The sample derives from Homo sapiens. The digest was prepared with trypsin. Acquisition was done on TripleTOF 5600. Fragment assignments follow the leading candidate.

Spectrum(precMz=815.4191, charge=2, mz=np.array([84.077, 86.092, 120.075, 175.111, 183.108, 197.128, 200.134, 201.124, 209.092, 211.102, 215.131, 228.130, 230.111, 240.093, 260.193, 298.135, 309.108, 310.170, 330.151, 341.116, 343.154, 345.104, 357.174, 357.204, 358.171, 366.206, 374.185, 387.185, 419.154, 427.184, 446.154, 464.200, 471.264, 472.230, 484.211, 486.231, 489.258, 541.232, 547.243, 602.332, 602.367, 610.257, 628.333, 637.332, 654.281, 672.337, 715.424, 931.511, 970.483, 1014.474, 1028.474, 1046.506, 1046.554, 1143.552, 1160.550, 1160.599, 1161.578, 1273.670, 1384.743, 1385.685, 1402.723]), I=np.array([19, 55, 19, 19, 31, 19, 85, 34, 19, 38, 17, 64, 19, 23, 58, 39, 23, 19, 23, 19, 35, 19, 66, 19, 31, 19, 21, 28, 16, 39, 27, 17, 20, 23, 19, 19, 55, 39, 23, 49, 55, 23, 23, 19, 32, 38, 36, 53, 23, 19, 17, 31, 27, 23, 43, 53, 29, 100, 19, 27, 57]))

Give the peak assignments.
260.19 = y2, 489.26 = y4, 715.42 = y6, 931.51 = y8, 1046.55 = y9, 1160.60 = y10, 1273.67 = y11, 637.33 = y11^2, 1402.72 = y12, 357.17 = b3, 1028.47 = b9, 471.26 = y4-18, 1143.55 = y10-17, 628.33 = y11-18^2, 1385.69 = y12-17, 345.10 = int NDD

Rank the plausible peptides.
- NLELNDDTILNDIK (prob. 99%)

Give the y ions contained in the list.
y2, y4, y6, y8, y9, y10, y11 and y12.

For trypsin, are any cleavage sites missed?
Count: 0.